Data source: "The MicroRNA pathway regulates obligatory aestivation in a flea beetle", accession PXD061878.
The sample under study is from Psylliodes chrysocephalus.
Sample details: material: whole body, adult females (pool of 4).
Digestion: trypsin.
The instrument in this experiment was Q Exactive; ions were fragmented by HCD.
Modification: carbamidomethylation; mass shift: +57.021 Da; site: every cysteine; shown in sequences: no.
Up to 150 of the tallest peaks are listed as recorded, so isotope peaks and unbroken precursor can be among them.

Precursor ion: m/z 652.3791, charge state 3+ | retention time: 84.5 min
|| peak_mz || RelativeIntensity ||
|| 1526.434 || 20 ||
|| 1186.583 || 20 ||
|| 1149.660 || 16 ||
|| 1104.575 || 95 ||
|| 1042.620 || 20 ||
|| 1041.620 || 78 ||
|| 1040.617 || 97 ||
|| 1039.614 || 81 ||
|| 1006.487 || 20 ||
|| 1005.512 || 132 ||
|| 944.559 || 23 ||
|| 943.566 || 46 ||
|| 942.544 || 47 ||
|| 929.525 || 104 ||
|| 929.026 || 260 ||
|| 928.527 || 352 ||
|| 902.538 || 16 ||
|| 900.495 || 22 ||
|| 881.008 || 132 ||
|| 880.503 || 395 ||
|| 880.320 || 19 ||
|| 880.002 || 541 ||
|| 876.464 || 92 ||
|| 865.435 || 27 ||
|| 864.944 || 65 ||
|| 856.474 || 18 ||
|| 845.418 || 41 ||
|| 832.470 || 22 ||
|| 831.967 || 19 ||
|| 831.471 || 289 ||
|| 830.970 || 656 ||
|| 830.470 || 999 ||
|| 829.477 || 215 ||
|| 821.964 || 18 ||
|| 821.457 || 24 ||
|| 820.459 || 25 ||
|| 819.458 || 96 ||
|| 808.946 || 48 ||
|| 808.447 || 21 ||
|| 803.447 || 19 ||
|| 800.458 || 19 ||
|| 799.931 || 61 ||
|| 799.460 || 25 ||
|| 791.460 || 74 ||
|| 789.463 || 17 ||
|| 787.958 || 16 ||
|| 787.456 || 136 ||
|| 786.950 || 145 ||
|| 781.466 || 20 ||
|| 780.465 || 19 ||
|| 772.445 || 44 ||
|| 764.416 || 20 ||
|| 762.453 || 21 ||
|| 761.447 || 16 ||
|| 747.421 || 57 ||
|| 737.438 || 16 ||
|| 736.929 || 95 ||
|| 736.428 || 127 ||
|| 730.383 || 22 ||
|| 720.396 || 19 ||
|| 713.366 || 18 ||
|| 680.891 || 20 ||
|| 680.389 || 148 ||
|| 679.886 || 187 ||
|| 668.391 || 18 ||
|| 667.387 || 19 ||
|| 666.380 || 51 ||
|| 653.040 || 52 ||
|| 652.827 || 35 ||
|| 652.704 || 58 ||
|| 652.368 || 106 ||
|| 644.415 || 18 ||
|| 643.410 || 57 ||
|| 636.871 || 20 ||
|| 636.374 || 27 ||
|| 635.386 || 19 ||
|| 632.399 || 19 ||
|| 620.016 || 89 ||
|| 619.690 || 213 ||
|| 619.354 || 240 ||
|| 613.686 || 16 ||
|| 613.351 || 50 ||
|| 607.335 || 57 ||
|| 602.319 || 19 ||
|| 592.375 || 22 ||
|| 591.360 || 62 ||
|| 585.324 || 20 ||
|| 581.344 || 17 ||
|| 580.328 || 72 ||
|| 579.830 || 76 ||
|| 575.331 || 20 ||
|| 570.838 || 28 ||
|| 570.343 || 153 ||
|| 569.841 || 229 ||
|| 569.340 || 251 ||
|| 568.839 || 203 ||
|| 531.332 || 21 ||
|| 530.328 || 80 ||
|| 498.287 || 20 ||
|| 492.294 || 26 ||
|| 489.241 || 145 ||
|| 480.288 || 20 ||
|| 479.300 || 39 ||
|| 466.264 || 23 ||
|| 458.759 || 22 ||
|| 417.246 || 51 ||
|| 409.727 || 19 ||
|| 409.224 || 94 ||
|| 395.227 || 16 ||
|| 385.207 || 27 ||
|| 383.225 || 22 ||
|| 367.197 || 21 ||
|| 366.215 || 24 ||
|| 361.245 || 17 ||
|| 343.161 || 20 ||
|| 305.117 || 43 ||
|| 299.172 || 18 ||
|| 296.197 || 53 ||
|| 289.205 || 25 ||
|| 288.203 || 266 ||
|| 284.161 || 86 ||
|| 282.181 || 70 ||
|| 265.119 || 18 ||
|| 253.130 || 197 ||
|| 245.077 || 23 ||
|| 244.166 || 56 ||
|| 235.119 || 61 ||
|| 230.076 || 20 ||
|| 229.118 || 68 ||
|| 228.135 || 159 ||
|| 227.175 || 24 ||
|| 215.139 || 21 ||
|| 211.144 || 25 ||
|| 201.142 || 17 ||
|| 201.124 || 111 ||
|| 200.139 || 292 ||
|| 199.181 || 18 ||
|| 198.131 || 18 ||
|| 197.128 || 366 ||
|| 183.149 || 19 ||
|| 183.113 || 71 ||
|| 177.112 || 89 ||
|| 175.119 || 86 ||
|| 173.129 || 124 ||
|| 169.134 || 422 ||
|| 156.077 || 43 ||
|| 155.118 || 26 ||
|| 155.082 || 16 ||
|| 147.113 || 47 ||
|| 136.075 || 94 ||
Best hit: no peptide assigned
Neutral mass: 1954.115 Da